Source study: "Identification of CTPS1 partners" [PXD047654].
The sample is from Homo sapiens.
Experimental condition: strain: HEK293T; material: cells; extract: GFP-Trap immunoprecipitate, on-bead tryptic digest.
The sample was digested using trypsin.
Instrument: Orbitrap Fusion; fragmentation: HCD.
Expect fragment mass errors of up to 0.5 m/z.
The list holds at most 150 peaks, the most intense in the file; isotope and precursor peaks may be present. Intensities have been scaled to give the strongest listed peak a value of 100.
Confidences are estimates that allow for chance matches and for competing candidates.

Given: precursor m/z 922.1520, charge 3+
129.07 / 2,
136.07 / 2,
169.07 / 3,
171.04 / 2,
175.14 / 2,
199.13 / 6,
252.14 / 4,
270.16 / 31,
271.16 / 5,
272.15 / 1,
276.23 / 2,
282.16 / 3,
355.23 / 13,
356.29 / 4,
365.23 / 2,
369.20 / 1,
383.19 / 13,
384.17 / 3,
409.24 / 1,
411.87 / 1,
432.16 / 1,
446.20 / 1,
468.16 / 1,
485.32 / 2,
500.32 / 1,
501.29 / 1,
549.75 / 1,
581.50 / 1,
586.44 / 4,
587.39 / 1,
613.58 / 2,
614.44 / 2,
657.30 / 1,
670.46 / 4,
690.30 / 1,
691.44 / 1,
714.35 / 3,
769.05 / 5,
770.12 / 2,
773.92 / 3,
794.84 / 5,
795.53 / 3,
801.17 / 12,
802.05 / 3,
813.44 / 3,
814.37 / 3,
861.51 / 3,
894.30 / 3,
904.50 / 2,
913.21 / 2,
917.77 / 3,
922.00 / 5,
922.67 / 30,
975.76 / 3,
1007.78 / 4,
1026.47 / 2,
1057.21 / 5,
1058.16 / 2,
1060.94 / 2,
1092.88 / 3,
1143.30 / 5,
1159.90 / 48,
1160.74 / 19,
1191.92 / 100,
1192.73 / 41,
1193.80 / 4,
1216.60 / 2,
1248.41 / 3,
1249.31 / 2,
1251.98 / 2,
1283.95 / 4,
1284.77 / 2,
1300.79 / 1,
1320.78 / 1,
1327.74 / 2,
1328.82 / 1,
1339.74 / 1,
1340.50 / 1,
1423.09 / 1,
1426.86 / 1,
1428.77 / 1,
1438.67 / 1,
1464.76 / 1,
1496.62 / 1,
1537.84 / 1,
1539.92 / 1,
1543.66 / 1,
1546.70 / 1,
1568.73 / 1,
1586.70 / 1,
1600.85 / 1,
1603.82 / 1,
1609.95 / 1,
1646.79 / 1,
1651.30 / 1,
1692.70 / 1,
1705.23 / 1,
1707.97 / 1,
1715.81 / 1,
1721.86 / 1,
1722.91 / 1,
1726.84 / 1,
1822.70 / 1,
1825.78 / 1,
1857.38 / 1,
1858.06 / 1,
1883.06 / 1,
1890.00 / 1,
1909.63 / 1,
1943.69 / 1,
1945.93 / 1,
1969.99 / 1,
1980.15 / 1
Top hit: TPAIPTAVNLADSRTPAAAAAM[Oxidation]NLASPR
Confidence in the match: 99%
Calculated monoisotopic mass: 2763.4338 Da | Matched intensity: 54% | Species: Homo sapiens | Precursor neutral mass: 2763.434 Da | Stretches of unproven order: T1-P2, N9-L10, A11-D12, S13-R28
What each peak is:
a2 171.04
b2 199.13
b3-H2O 252.14
b3 270.16
a4 355.23
b4 383.19
b4 13C 384.17
y14-H2O++ 670.46
y16++ 801.17
y18++ 894.30
y20++ 1007.78
y21++ 1057.21
y22++ 1092.88
y23++ 1143.30
y12 or b24-NH3++ 1159.90
y24++ 1191.92
y25++ 1248.41
y26++ 1283.95